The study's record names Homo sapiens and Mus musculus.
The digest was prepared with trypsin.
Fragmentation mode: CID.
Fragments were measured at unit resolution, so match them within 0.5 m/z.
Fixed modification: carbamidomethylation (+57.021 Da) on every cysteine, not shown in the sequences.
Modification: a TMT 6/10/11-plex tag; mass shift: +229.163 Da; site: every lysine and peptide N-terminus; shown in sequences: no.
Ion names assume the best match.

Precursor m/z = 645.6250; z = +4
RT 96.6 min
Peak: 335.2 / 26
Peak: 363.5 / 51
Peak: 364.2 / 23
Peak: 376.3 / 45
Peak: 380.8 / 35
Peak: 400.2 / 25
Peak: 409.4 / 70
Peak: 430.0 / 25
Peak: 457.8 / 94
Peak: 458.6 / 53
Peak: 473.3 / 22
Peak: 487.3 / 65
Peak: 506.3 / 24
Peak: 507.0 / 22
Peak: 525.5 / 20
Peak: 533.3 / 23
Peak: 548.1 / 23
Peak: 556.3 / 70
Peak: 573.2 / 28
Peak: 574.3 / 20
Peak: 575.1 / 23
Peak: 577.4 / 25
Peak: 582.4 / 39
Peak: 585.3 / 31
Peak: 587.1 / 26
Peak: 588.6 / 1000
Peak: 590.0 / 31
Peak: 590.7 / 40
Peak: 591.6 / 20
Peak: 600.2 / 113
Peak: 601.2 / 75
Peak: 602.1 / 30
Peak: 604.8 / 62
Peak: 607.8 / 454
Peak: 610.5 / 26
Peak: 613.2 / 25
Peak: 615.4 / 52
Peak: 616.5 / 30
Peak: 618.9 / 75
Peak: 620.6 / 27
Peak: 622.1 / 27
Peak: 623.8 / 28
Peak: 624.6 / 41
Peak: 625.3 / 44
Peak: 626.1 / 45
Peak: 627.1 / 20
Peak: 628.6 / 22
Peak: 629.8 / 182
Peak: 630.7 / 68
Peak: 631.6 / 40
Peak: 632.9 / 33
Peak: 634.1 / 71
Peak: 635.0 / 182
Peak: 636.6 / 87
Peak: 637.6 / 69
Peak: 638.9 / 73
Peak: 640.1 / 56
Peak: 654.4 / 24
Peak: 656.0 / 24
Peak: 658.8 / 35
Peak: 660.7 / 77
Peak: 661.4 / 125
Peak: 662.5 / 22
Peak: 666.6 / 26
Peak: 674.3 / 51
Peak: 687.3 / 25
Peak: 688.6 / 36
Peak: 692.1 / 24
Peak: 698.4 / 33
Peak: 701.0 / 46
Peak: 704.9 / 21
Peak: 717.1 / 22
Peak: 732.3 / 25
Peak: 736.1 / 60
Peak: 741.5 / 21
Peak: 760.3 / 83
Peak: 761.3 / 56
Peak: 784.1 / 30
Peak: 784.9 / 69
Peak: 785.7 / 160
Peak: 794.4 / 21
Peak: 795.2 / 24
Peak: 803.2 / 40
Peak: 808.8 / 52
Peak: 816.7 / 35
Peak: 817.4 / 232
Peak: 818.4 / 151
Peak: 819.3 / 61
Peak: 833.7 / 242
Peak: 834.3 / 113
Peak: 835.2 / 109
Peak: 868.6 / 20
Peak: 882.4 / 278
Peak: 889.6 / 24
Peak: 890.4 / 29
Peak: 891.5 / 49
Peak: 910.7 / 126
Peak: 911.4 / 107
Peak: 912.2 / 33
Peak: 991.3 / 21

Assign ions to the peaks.
833.7 is y14²⁺ | 588.6 is y15³⁺ +P | 910.7 is y16²⁺ +G | 607.8 is y16³⁺ | 487.3 is b3 +GTV | 600.2 is b4 +L | 760.3 is b5 +C | 817.4 is b6 +G | 457.8 is b7²⁺ +P | 882.4 is y6-H2O or y15²⁺ | 818.4 is b6 isotope

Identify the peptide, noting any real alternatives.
{"GTVLCGPPPAVENASLVGVRK": "confident, 99%"}